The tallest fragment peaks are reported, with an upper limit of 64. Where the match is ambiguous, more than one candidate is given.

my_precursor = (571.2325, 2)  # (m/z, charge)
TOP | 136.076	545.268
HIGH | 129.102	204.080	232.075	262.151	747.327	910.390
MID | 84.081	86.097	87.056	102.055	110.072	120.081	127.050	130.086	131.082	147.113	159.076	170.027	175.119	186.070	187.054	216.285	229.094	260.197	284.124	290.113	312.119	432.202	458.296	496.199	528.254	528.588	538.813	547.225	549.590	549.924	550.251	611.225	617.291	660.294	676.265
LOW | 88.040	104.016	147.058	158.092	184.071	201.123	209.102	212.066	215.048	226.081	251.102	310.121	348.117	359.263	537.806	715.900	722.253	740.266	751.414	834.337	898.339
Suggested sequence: GC(pam)YSDPADSR
Probability: 0.75
Neutral mass: 1140.450 Da
Assigned peaks: 175.119: y1, 262.151: y2, 545.268: y5, 660.294: y6, 747.327: y7, 910.390: y8, 232.075: b2, 158.092: y1-17, 204.080: a2, 251.102: internal YS, 284.124: internal DPA, 88.040: imm(D), 136.076: imm(Y)

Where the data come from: organism=Ectocarpus siliculosus. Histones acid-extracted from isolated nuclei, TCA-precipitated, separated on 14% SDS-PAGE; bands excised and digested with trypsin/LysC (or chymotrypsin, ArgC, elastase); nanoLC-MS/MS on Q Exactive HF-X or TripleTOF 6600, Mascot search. Experimental condition: strain: Ec32; material: histones from isolated nuclei; extract: acid-extracted histones, SDS-PAGE gel band, protease digest. Digestion: trypsin. Precursors were fragmented using HCD; instrument: Q Exactive HF-X.